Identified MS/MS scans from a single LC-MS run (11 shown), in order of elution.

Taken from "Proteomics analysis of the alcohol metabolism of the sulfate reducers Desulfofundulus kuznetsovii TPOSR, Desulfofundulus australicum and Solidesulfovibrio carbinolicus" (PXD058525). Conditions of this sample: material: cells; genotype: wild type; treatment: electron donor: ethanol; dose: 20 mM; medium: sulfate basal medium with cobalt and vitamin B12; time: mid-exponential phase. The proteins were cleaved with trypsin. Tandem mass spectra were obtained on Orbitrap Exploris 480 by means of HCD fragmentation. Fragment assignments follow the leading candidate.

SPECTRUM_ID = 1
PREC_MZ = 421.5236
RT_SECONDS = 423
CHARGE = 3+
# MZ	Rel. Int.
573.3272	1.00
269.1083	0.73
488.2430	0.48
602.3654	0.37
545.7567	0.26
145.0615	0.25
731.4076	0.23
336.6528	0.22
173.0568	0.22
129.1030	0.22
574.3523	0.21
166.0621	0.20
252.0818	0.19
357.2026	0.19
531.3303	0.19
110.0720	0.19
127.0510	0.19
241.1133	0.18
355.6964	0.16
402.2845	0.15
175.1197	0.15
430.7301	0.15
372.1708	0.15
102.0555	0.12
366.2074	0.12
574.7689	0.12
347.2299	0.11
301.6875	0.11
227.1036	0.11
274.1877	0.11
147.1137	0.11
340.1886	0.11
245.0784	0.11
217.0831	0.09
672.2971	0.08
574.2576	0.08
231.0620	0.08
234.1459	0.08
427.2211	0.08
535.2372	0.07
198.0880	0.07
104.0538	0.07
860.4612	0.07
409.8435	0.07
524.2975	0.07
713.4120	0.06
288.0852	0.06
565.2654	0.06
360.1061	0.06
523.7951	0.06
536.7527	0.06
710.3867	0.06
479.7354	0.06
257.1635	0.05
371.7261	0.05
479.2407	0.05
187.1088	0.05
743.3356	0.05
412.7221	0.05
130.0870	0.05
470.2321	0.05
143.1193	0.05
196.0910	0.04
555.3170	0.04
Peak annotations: 175.1197 y1 +R; 274.1877 y2 +V; 402.2845 y3 +K; 531.3303 y4 +E; 602.3654 y5 +A; 301.6875 y5^2; 731.4076 y6 +E; 366.2074 y6^2; 430.7301 y7^2 +E; 488.2430 y8^2 +D; 545.7567 y9^2 +D; 173.0568 b2 +DG; 288.0852 b3 +D; 257.1635 y2-NH3; 357.2026 y6-H2O^2; 479.2407 y8-H2O^2; 536.7527 y9-H2O^2; 565.2654 y10-H2O^2; 145.0615 a2; 360.1061 int DDE; 102.0555 immonium E
Putative peptide: DGDDEEAEKVR
Reliability: secure, 99%
Chemical formula: C49H79N15O24; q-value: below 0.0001; Order not fixed by the main ion series: D1-G2

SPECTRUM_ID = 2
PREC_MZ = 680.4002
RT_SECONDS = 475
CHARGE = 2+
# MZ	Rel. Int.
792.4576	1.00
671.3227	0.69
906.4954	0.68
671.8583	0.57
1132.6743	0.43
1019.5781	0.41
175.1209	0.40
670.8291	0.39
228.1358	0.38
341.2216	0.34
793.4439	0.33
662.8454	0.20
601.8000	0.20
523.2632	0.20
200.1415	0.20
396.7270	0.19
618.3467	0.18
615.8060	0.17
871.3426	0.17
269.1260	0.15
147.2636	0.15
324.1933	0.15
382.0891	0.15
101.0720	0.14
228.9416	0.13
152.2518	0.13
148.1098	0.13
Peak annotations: 175.1209 y1 +R; 792.4576 y7; 396.7270 y7^2; 906.4954 y8 +N; 1019.5781 y9 +I; 1132.6743 y10 +I; 228.1358 b2 +QV; 341.2216 b3 +I; 324.1933 b3-NH3; 101.0720 a1; 200.1415 a2; 269.1260 int NPG
Putative peptide: QVIINPGPTHKR
Reliability: probable, 90%
Chemical formula: C60H102N20O16; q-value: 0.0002; Order not fixed by the main ion series: Q1-V2, P6-K11

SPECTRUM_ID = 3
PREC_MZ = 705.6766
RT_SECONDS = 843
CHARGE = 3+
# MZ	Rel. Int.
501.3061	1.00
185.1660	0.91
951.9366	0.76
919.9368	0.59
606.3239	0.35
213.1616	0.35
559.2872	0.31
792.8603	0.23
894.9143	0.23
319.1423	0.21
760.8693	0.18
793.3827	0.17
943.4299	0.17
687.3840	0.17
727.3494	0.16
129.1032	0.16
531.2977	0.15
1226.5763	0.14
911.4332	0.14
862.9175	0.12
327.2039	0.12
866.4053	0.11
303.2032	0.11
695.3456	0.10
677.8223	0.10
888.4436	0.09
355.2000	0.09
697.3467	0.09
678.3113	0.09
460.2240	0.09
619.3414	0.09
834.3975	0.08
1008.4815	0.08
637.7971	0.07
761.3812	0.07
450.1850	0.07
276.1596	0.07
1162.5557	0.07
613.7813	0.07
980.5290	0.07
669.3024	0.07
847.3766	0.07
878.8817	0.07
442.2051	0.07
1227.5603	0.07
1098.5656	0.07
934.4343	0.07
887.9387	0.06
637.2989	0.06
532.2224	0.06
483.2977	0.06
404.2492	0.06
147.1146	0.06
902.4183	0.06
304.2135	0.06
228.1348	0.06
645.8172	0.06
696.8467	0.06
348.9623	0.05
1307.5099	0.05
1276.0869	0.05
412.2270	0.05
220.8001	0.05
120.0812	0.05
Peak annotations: 147.1146 y1 +K; 276.1596 y2 +E; 404.2492 y3 +K; 1226.5763 y11; 613.7813 y11^2; 677.8223 y12^2 +Q; 727.3494 y13^2 +V; 792.8603 y14^2 +M; 866.4053 y15^2 +F; 894.9143 y16^2 +G; 951.9366 y17^2 +N; 1008.4815 y18^2 +I; 213.1616 b2 +VI; 327.2039 b3 +N; 531.2977 b5 +GF; 129.1032 y1-H2O; 1162.5557 y11-CH4SO; 645.8172 y12-CH4SO^2; 669.3024 y12-NH3^2; 695.3456 y13-CH4SO^2; 760.8693 y14-CH4SO^2; 862.9175 y16-CH4SO^2; 919.9368 y17-CH4SO^2; 943.4299 y17-NH3^2; 847.3766 b16-H2O^2; 911.4332 b17-H2O^2; 185.1660 a2; 319.1423 int NGF; 450.1850 int NGFM; 120.0812 immonium F
Putative peptide: VINGFMVQGGGM(+15.99)DKNM(+15.99)KEK
Reliability: secure, 99%
Chemical formula: C88H147N25O29S3; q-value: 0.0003; Order not fixed by the main ion series: G9-M16

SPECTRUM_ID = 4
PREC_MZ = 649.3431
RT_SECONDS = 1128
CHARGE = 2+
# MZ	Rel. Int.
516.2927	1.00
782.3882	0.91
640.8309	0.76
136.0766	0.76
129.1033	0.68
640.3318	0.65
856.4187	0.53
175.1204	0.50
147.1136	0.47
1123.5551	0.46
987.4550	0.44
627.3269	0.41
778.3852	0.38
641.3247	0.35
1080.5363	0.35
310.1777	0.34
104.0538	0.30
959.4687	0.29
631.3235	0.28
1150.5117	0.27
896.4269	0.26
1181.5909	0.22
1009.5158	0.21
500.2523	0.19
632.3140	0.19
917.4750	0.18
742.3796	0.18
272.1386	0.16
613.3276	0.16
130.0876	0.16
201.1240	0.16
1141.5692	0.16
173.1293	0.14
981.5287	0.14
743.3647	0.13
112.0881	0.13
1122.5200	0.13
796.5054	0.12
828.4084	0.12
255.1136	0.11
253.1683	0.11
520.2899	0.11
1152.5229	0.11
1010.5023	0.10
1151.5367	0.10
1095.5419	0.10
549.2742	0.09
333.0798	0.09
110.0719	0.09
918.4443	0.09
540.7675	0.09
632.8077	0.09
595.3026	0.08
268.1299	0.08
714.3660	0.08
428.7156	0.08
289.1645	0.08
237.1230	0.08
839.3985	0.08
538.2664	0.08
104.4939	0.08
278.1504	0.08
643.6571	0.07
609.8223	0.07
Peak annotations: 175.1204 y1 +R; 289.1645 y2 +N; 516.2927 y5 +GGL; 631.3235 y6 +D; 778.3852 y7 +F; 549.2742 y9^2 +YR; 201.1240 b2 +VT; 520.2899 b4 +YR; 782.3882 b6 +FD; 839.3985 b7 +G; 896.4269 b8 +G; 1009.5158 b9 +L; 1123.5551 b10 +N; 272.1386 y2-NH3; 917.4750 y8-NH3; 1080.5363 y9-NH3; 540.7675 y9-NH3^2; 1181.5909 y10-NH3; 173.1293 a2; 640.3318 parent-H2O^2; 640.8309 parent-NH3^2; 112.0881 immonium R-NH3; 136.0766 immonium Y
Putative peptide: VTYRFDGGLNR
Reliability: secure, 99%
Chemical formula: C57H88N18O17; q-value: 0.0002; Order not fixed by the main ion series: V1-T2, Y3-R4

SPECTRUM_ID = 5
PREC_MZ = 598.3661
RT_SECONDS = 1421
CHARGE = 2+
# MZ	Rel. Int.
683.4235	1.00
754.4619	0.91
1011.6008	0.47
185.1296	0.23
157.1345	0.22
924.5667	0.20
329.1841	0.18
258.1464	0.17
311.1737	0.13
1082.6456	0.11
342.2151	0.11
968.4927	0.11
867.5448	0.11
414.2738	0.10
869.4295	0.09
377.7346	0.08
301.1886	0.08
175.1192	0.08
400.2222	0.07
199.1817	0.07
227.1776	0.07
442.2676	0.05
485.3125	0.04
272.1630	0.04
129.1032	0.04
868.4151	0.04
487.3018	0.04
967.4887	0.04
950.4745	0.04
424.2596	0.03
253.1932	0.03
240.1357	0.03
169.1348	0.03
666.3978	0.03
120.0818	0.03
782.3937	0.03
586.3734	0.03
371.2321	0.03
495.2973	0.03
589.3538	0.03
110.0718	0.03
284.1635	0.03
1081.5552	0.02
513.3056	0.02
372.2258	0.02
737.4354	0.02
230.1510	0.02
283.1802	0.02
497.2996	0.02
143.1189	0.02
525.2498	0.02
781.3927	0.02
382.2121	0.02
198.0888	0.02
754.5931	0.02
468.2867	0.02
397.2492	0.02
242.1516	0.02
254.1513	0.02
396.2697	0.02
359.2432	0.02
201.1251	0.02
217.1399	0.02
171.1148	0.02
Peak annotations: 175.1192 y1 +R; 359.2432 y3 +AL; 487.3018 y4 +Q; 586.3734 y5 +V; 683.4235 y6 +P; 342.2151 y6^2; 754.4619 y7 +A; 377.7346 y7^2; 867.5448 y8 +I; 924.5667 y9 +G; 1011.6008 y10 +S; 1082.6456 y11 +A; 185.1296 b2 +LA; 272.1630 b3 +S; 329.1841 b4 +G; 442.2676 b5 +I; 513.3056 b6 +A; 666.3978 y6-NH3; 737.4354 y7-NH3; 497.2996 y10-H2O^2; 254.1513 b3-H2O; 311.1737 b4-H2O; 424.2596 b5-H2O; 495.2973 b6-H2O; 157.1345 a2; 301.1886 a4; 414.2738 a5; 485.3125 a6; 589.3538 parent-H2O^2; 143.1189 int GI-CO; 171.1148 int GI; 240.1357 int SGI-H2O; 242.1516 int GIA; 258.1464 int SGI
Putative peptide: LASGIAPVQALR
Reliability: secure, 99%
Chemical formula: C53H94N16O15; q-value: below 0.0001; Order not fixed by the main ion series: A10-L11

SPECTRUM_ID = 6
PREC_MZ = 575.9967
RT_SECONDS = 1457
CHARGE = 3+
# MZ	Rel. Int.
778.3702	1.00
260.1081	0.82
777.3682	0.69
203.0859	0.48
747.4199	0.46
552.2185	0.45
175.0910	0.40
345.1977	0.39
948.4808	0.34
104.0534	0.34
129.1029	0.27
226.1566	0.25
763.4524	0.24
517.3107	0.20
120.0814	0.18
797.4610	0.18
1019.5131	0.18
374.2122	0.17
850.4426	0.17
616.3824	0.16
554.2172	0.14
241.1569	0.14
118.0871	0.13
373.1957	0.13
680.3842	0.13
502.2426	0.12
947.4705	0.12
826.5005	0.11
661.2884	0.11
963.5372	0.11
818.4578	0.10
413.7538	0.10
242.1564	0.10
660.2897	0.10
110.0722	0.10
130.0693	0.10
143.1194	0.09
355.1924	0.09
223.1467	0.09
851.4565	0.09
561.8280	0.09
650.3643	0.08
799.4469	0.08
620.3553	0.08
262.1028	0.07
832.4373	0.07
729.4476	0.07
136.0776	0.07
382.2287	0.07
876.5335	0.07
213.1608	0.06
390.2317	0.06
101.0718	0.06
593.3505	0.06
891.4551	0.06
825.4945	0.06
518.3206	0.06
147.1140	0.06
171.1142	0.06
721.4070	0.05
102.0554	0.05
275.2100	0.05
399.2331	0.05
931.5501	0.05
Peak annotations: 147.1140 y1 +K; 517.3107 y5; 616.3824 y6 +V; 763.4524 y7 +F; 382.2287 y7^2; 876.5335 y8 +I; 620.3553 b7; 721.4070 b8 +T; 850.4426 b9 +E; 963.5372 b10 +I; 129.1029 y1-H2O; 832.4373 b9-H2O; 101.0718 a2; 102.0554 immonium E; 110.0722 immonium H; 120.0814 immonium F
Putative peptide: GAAHLGITEIFVGKNAK
Reliability: secure, 99%
Chemical formula: C78H128N22O22; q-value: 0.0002; Order not fixed by the main ion series: G1-I7, G13-A16
Further peaks fit a co-eluting peptide: AGKPATATVLAPYAQLR, charge 3, m/z 576.67; its peaks: 650.3643 y5; 747.4199 y6; 797.4610 b9; 818.4578 y7

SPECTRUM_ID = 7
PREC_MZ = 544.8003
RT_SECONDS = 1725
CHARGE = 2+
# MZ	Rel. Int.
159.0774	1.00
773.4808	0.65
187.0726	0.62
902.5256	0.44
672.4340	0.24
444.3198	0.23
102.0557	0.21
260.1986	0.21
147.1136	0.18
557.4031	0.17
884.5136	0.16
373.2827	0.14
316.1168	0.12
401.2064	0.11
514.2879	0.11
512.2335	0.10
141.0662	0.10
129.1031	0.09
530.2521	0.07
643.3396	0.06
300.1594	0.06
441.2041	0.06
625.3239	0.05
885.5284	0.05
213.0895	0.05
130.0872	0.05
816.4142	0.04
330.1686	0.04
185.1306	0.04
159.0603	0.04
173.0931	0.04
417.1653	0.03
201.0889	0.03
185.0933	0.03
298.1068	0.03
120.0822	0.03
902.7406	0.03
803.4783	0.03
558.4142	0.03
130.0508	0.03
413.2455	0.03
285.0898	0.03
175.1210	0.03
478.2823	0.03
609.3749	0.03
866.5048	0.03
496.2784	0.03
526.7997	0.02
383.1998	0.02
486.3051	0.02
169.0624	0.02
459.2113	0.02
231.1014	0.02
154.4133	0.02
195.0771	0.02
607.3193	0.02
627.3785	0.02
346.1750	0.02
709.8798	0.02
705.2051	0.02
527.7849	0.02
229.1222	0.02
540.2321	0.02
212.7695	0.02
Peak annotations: 147.1136 y1 +K; 260.1986 y2 +L; 373.2827 y3 +L; 444.3198 y4 +A; 557.4031 y5 +L; 672.4340 y6 +D; 773.4808 y7 +T; 902.5256 y8 +E; 187.0726 b2 +DA; 316.1168 b3 +E; 417.1653 b4 +T; 129.1031 y1-H2O; 130.0872 y1-NH3; 884.5136 y8-H2O; 478.2823 y9-H2O^2; 169.0624 b2-H2O; 298.1068 b3-H2O; 159.0774 a2; 173.0931 int AE-CO; 185.1306 int LA; 201.0889 int AE; 213.0895 int ET-H2O; 231.1014 int ET; 300.1594 int DLA; 330.1686 int TDL; 401.2064 int TDLA; 413.2455 int DLAL; 459.2113 int ETDL; 102.0557 immonium E
Putative peptide: DAETDLALLK
Reliability: secure, 99%
Chemical formula: C47H81N11O18; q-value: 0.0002; Order not fixed by the main ion series: D1-A2

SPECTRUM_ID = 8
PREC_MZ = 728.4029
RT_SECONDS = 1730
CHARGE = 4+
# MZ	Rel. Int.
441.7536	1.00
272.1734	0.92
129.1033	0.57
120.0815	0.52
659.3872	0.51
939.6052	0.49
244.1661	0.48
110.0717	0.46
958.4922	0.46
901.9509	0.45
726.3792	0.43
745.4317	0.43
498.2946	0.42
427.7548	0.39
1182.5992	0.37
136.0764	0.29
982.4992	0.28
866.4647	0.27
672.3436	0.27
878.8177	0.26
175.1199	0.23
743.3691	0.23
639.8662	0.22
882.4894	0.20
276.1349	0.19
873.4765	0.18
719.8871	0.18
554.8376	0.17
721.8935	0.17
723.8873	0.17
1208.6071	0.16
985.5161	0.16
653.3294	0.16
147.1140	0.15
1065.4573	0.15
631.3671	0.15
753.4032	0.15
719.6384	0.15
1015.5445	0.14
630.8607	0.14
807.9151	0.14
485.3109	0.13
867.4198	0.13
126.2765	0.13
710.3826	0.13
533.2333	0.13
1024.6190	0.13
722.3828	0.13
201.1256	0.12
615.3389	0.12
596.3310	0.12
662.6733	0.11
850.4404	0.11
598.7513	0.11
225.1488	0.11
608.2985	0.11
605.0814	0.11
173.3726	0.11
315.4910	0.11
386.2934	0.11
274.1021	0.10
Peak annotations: 147.1140 y1 +K; 244.1661 y2 +P; 485.3109 y5 +LGA; 985.5161 y9; 726.3792 y14^2; 807.9151 y15^2 +Y; 901.9509 y17^2 +TS; 958.4922 y18^2 +L; 745.4317 b6; 882.4894 b7 +H; 441.7536 b7^2; 498.2946 b8^2 +I; 554.8376 b9^2 +L; 129.1033 y1-H2O; 639.8662 b11-H2O^2; 721.8935 b12-NH3^2; 723.8873 parent-H2O^4; 110.0717 immonium H; 120.0815 immonium F; 136.0764 immonium Y
Putative peptide: SRFIQLHILTSYPAANLNRDDLGAPK
Reliability: probable, 90%
Chemical formula: C130H208N38O38; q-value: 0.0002; Order not fixed by the main ion series: S1-L6, T10-S11, P13-L17, N18-D21, L22-A24

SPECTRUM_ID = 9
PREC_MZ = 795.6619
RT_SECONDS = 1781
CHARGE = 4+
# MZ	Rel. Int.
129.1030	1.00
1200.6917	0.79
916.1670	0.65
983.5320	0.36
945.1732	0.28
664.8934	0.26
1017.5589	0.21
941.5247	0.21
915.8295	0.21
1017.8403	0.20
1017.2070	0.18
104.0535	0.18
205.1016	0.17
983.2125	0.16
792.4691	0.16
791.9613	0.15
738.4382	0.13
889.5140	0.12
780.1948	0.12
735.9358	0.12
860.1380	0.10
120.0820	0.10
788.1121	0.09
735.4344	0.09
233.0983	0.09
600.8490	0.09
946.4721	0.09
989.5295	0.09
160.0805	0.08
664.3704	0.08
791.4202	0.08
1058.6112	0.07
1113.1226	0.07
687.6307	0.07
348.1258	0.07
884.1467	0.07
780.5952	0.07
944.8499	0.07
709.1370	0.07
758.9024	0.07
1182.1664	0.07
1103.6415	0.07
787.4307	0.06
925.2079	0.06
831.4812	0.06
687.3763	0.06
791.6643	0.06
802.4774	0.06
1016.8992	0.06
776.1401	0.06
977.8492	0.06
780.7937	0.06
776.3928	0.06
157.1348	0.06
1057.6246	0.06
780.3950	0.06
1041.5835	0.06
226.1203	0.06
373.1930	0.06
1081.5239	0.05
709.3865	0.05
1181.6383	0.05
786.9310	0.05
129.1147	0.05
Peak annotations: 735.4344 y12^2; 791.9613 y13^2 +I; 941.5247 y16^2 +PSD; 1113.1226 y20^2; 1181.6383 y21^2 +H; 788.1121 y21^3; 915.8295 y25^3; 944.8499 y26^3 +S; 233.0983 b2 +MT; 348.1258 b3 +D; 205.1016 a2; 791.4202 parent-NH3^4; 104.0535 immonium M; 129.1147 immonium R; 735.9358 y12^2 isotope; 791.6643 parent-NH3^4 isotope; 792.4691 y13^2 isotope; 916.1670 y25^3 isotope
Putative peptide: MTDSPASQHGSAKPSDIPAALRLPVQYWR
Reliability: probable, 90%
Chemical formula: C140H219N41O42S; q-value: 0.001; Order not fixed by the main ion series: M1-T2, P5-Q8, G10-K13, P14-D16, P18-R29

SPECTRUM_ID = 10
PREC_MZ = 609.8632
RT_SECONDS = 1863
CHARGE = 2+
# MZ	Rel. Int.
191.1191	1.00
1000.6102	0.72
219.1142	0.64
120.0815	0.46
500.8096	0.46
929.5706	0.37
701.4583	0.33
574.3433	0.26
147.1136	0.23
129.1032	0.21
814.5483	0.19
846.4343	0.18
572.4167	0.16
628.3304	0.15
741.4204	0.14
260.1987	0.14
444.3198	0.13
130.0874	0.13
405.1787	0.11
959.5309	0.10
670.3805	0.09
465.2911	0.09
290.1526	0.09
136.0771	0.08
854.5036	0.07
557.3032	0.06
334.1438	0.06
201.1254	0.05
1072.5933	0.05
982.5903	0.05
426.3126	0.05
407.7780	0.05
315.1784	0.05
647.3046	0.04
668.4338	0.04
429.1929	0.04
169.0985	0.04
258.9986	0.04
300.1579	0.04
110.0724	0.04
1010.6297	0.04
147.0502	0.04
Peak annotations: 147.1136 y1 +K; 260.1987 y2 +L; 444.3198 y4 +AI; 572.4167 y5 +K; 701.4583 y6 +E; 814.5483 y7 +I; 407.7780 y7^2; 929.5706 y8 +D; 465.2911 y8^2; 1000.6102 y9 +A; 500.8096 y9^2; 574.3433 y10^2 +F; 219.1142 b2 +AF; 290.1526 b3 +A; 405.1787 b4 +D; 647.3046 b6 +IE; 846.4343 b8 +KA; 959.5309 b9 +I; 1072.5933 b10 +L; 129.1032 y1-H2O; 130.0874 y1-NH3; 426.3126 y4-H2O; 982.5903 y9-H2O; 191.1191 a2; 300.1579 int ADI; 334.1438 int FAD; 120.0815 immonium F
Putative peptide: AFADIEKAILK
Reliability: secure, 99%
Chemical formula: C57H95N13O16; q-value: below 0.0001; Order not fixed by the main ion series: none

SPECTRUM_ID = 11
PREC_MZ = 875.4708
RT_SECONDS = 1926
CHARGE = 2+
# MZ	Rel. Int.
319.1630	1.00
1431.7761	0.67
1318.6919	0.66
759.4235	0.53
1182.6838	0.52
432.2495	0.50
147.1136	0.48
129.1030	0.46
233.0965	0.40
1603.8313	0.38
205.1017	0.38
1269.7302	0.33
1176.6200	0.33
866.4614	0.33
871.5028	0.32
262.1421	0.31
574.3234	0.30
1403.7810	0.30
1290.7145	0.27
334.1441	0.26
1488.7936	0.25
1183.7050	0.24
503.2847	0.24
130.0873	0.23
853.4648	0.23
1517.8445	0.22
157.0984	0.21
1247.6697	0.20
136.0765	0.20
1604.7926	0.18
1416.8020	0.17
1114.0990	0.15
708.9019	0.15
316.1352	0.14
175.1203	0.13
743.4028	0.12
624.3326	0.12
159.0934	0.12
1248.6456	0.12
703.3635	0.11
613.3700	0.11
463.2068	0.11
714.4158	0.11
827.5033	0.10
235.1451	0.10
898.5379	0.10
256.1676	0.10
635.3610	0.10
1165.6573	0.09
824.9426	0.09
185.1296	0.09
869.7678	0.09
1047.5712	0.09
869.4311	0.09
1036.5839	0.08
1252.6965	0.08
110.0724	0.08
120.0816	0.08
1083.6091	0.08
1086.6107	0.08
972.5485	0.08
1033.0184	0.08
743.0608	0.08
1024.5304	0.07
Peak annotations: 147.1136 y1 +K; 262.1421 y2 +D; 319.1630 y3 +G; 432.2495 y4 +I; 503.2847 y5 +A; 574.3234 y6 +A; 703.3635 y7 +E; 972.5485 y9 +RL; 1182.6838 y11 +PI; 1269.7302 y12 +S; 635.3610 y12^2; 1416.8020 y13 +F; 708.9019 y13^2; 1517.8445 y14 +T; 759.4235 y14^2; 824.9426 y15^2 +M; 233.0965 b2 +TM; 334.1441 b3 +T; 1047.5712 b9; 1176.6200 b10 +E; 1247.6697 b11 +A; 624.3326 b11^2; 1318.6919 b12 +A; 1431.7761 b13 +I; 1488.7936 b14 +G; 1603.8313 b15 +D; 129.1030 y1-H2O; 130.0873 y1-NH3; 1165.6573 y11-NH3; 1252.6965 y12-NH3; 316.1352 b3-H2O; 463.2068 b4-H2O; 205.1017 a2; 1403.7810 a13; 866.4614 parent-H2O^2; 185.1296 int AI; 256.1676 int AAI; 120.0816 immonium F
Putative peptide: TMTFSPIRLEAAIGDK
Reliability: secure, 99%
Chemical formula: C77H128N20O24S; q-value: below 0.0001; Order not fixed by the main ion series: P6-I7, R8-L9